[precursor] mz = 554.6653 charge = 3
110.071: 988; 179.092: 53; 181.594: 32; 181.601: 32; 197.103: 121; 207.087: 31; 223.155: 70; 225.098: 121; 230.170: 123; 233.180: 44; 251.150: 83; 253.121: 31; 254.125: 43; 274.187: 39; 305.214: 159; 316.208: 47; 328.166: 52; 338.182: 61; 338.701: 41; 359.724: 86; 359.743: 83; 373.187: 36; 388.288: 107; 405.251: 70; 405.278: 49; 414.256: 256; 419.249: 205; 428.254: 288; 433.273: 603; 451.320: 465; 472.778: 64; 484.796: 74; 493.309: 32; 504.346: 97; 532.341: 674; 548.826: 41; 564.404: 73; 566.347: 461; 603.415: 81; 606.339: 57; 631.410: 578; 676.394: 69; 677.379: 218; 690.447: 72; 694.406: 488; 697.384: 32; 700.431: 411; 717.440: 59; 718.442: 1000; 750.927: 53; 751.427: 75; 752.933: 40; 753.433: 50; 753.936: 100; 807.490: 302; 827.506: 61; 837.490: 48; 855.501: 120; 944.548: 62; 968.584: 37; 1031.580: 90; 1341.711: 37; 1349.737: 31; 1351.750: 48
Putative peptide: [+304.2071]-QVVSHLQDK[+304.2071] (confident, 99%)
Modified residues: a TMTpro tag on the N-terminus and a TMTpro tag on K9
Chemical formula: C61[13C]14H126N16[15N]4O21
Theoretical neutral mass: 1660.9757 Da
Mass error: -1.0 ppm
Share of listed intensity explained: 83%
Cleavages seen: 8 of 8
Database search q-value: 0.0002
Residues whose order the peaks leave open: none
Fragment matches:
y1 451.320
y2 566.347
y3 694.406
y4 807.490
y5 944.548
y5 2+ 472.778
y6 1031.580
b1 433.273
b2 532.341
b3 631.410
b4 718.442
b5 855.501
b5 2+ 428.254
b6 968.584
b6 2+ 484.796
b7 2+ 548.826
b8 2+ 606.339
y3-H2O 676.394
y3-NH3 677.379
y3-H2O 2+ 338.701
b4-H2O 700.431
b5-H2O 837.490
b5-H2O 2+ 419.249
a1 405.278
a2 504.346
a3 603.415
a4 690.447
a5 827.506
int SH-CO 197.103
int SH-H2O 207.087
int HL-CO 223.155
int SH 225.098
int HL 251.150
int SHL 338.182
imm H 110.071
tag ion 305.214

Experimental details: Source species: Mus musculus. Sample conditions: material: liver; mixed channels: liver from 8 mouse strains (129S1/SvImJ, A/J, C57BL/6J, CAST/EiJ, NOD/ShiLtJ, NZO/HlLtJ, PWK/PhJ, WSB/EiJ). The sample was digested using trypsin. Spectra were recorded on Orbitrap Eclipse using HCD fragmentation.